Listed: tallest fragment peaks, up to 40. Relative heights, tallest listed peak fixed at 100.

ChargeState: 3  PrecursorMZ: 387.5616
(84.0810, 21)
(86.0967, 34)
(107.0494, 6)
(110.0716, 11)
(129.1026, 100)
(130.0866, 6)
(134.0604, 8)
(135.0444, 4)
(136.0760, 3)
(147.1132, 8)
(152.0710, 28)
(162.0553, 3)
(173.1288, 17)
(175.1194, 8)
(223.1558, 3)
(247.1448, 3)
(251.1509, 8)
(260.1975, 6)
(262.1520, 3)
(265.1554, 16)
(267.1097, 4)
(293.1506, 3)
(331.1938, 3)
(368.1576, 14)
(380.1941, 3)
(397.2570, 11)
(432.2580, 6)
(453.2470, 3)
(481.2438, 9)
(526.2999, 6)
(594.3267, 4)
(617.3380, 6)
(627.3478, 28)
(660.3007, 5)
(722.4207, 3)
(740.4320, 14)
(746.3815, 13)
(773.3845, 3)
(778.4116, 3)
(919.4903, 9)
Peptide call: none found
Neutral mass: 1159.663 Da

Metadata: Sample source (organism): Borreliella burgdorferi. Recorded for this sample: run type: fraction series; strain: B31-5A4; extract: total proteome, high pH reversed-phase fractionation; fraction: fraction 12.